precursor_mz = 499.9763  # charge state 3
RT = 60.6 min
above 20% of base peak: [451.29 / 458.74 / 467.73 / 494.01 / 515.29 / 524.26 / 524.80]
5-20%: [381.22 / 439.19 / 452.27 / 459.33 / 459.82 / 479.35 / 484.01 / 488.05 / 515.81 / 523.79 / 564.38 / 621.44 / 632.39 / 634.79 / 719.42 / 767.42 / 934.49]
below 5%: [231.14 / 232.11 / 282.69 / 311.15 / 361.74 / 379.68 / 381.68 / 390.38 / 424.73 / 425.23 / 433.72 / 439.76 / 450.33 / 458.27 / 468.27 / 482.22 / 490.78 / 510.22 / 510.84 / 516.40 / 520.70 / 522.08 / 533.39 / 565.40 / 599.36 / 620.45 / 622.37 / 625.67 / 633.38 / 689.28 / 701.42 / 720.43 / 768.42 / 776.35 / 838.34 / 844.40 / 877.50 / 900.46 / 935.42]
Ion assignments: y1+ +K(tmtpro) at 451.29 | y2+ +I at 564.38 | y2++ at 282.69 | y3+ +G at 621.44 | y5++ +GT at 390.38 | y6++ +S at 433.72 | b3+ +(tmtpro)-VEV at 632.39 | b4+ +S at 719.42 | b6+ +GT at 877.50 | b6++ at 439.19 | b7+ +G at 934.49 | b7++ at 467.73 | b8++ +I at 524.26 | y5-H2O++ at 381.22 | y6-H2O++ at 424.73 | b7-H2O++ at 458.74 | b2-H2O+ or b8-H2O++ at 515.29 | precursor-H2O+++ at 494.01 | y1+ iso1 at 452.27 | y2+ iso1 at 565.40 | y3+ iso1 at 622.37 | b3+ iso1 at 633.38 | b4+ iso1 at 720.43 | b7+ iso1 at 935.42
Candidate: (tmtpro)-VEVSGTGIK(tmtpro) [secure]
PTMs: a TMTpro tag on the N-terminus and a TMTpro tag on K9 | Monoisotopic mass: 1496.9059 Da | Error: +0.8 ppm | Matched intensity: 68% | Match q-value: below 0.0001 | Species: Streptomyces formicae | Precursor neutral mass: 1496.907 Da

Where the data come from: organism=Streptomyces formicae. Conditions of this sample: material: whole-cell biomass; medium: SFM agar; time: 5 days growth. Protease for the digest: trypsin. Mass spectrometer Orbitrap Eclipse, fragmentation CID. The fragment scans are low resolution (about ±0.5 m/z).